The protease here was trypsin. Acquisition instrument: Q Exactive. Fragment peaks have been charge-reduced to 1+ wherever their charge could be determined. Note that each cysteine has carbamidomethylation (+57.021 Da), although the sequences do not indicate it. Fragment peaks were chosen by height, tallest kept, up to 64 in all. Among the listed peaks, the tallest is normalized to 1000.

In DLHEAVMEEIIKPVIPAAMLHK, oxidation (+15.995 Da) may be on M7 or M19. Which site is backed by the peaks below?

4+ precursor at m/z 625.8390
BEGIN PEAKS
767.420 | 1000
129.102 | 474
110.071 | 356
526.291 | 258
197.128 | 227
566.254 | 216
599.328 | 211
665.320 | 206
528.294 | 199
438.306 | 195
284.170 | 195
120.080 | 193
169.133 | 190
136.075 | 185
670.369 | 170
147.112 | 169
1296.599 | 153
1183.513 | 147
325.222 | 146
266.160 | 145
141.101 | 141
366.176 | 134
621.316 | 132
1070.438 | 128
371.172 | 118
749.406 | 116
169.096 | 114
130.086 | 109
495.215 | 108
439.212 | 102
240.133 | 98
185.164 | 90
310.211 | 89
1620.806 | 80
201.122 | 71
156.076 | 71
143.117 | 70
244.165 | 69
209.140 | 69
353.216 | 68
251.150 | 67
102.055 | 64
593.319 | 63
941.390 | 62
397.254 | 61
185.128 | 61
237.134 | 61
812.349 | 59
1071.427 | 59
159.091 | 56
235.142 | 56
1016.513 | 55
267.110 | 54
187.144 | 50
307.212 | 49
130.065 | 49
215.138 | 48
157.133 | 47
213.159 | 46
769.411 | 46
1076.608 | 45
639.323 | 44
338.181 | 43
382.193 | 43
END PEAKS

The modification is placed on M7, which gives DLHEAVM(ox)EEIIKPVIPAAMLHK. Agreement with y4 at 528.294, y5 at 599.328 and y7 at 767.420 is found for M7 but not for M19.

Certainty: near certain
Matched peaks: imm. E = 102.055; imm. H = 110.071; y1-H2O = 129.102; y1-NH3 = 130.086; internal PA-CO = 141.101; y1 = 147.112; internal PA = 169.096; internal PV-CO = 169.133; internal VI-CO = 185.164; internal PV = 197.128; a2 = 201.122; internal VI = 213.159; internal PAA = 240.133; internal LH = 251.150; y2-H2O = 266.160; y2 = 284.170; internal PVI = 310.211; internal KPV = 325.222; a3 = 338.181; internal IPAA = 353.216; b3 = 366.176; internal PAAM = 371.172; y3 = 397.254; internal IKPV = 438.306; b4 = 495.215; y4 = 528.294; b5 = 566.254; y5 = 599.328; internal PAAMLH = 621.316; b6 = 665.320; y6 = 670.369; y7 = 767.420; b7 = 812.349; b8 = 941.390; b9 = 1070.438; y10 = 1076.608; b10 = 1183.513; b11 = 1296.599; b14 = 1620.806